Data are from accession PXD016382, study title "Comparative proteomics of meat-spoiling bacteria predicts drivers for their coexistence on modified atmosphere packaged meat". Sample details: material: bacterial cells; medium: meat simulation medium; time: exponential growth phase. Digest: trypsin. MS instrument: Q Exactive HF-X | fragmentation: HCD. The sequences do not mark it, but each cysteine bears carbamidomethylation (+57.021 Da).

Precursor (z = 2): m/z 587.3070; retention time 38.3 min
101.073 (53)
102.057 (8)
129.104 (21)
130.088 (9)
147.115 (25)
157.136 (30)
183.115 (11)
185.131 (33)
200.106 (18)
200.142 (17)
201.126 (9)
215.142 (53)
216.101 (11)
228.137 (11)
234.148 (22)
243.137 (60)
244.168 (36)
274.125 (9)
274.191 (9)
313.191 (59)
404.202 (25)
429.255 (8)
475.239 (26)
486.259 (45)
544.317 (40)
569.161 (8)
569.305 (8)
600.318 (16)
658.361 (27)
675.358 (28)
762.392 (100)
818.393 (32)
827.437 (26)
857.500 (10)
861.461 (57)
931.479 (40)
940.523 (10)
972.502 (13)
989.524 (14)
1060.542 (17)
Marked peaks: 102.057 = immonium E; 129.104 = y1-H2O; 130.088 = y1-NH3; 147.115 = y1; 215.142 = a2; 243.137 = b2; 429.255 = y5-H2O; 544.317 = y6; 658.361 = y7; 818.393 = y8; 931.479 = y9
Best hit: LELCNPGGSVK (99%)
Calculated monoisotopic mass: 1172.5860 Da
Cleavages seen: 5 of 10
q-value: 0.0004
Protein match: Cysteine synthase family protein (RAK27_14280, A0AAW9K1U9)
Protein positions: 33-43
Taxon: Carnobacterium maltaromaticum
Measured neutral mass: 1172.599 Da
Likely interfering peptide: LAQVSSLACPK [z=2] - 185.131 = b2; 244.168 = y2; 313.191 = b3; 404.202 = y3; 475.239 = y4; 675.358 = y6; 762.392 = y7; 861.461 = y8; 989.524 = y9